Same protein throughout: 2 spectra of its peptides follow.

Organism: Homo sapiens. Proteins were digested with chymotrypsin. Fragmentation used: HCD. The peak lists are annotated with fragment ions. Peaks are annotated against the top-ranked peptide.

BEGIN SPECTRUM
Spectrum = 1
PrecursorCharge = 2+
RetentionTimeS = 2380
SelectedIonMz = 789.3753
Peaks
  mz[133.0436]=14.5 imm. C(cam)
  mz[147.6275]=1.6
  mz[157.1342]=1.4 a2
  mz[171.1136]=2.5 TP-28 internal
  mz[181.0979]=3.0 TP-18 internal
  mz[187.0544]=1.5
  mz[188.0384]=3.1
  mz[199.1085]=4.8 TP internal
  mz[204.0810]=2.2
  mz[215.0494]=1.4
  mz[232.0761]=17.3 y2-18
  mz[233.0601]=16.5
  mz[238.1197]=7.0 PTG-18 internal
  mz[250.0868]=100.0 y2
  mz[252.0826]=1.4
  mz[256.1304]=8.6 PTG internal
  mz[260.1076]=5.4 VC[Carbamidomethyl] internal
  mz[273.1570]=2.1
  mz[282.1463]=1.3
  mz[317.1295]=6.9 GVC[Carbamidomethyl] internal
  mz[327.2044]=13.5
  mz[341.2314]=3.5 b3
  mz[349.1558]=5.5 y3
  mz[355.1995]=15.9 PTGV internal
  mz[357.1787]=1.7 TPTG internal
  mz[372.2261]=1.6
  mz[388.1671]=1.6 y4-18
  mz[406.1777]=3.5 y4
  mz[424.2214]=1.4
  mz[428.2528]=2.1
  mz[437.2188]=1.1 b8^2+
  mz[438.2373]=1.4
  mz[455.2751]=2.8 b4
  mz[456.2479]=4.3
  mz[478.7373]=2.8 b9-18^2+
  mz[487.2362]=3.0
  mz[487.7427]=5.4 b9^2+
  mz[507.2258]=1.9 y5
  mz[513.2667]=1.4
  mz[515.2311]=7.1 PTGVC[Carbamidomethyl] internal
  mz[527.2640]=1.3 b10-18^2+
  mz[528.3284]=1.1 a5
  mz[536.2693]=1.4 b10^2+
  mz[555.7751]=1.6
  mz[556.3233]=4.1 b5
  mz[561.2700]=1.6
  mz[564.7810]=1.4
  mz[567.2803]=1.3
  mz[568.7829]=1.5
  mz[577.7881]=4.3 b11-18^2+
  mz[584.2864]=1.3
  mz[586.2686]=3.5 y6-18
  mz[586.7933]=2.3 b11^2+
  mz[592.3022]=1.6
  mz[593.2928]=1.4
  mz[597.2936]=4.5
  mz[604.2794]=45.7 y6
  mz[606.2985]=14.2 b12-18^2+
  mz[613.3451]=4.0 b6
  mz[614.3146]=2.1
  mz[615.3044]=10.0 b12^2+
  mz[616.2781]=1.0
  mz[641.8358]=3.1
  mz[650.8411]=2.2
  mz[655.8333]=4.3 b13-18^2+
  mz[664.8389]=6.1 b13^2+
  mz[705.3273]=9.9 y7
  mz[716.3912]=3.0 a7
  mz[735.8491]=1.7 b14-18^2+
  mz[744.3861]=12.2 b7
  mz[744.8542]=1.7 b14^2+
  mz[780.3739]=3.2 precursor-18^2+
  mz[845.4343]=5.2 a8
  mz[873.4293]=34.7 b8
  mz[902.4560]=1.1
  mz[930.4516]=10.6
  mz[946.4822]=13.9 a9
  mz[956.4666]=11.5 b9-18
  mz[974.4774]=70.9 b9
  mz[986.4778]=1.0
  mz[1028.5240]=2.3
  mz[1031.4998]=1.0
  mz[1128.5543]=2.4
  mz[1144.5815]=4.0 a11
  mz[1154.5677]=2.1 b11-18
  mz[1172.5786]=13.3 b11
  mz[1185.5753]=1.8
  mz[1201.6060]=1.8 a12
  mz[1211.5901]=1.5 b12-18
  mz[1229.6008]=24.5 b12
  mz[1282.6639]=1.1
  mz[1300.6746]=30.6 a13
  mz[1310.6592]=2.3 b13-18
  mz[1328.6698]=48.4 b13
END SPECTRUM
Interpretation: ALRNTGMETPTGVC[Carbamidomethyl]A
Chance of being right: 99%

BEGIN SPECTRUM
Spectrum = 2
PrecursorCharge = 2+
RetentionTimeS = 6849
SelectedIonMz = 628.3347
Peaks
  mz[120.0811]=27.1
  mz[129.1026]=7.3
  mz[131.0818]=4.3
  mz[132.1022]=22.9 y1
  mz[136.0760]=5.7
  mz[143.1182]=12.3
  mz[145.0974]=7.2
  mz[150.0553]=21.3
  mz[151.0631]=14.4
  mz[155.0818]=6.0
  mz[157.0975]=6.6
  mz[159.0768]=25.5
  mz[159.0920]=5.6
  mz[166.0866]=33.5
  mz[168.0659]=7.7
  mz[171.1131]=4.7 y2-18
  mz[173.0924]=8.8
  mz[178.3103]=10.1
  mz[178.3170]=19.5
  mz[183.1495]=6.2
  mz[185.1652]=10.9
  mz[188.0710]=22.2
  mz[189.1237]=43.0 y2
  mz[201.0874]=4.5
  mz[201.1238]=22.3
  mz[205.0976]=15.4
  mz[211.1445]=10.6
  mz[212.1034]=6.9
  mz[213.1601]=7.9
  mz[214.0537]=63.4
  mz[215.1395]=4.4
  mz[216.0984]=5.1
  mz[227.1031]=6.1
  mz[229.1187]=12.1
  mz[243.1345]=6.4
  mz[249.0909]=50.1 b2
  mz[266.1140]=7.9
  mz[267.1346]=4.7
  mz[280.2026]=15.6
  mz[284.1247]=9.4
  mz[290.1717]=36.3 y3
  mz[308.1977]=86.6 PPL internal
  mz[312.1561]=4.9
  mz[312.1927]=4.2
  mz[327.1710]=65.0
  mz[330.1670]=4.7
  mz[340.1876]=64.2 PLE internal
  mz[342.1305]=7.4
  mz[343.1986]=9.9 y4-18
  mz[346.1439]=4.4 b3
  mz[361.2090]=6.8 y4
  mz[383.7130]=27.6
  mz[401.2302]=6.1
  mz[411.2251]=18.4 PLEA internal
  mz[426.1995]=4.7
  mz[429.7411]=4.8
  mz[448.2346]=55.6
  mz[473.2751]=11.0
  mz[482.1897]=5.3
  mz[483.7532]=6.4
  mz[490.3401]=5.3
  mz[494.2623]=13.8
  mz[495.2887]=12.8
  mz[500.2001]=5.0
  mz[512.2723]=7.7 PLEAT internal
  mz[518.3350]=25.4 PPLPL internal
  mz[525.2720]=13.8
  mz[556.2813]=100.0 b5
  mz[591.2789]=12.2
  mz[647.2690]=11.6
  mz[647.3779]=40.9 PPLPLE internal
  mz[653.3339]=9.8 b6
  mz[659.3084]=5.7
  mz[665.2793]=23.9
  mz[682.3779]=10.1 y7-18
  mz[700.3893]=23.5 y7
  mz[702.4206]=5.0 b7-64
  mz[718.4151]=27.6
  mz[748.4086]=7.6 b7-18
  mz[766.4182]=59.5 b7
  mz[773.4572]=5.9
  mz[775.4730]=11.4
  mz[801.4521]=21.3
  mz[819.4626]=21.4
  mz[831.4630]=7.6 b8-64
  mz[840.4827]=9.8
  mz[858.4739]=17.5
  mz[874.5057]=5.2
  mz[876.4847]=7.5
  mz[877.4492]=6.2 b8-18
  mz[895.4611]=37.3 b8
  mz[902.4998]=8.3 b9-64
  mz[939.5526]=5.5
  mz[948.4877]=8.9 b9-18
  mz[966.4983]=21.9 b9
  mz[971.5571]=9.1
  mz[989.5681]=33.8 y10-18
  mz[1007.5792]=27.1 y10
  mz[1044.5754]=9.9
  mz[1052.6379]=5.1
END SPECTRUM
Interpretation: TM[Oxidation]PPLPLEATGL
Chance of being right: 99%

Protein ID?
Monocyte differentiation antigen CD14 (CD14, P08571).

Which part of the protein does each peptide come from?
TMPPLPLEATGL (131-142), ALRNTGMETPTGVCA (228-242).

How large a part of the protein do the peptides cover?
The protein has 375 residues and they cover 27 of them (7%).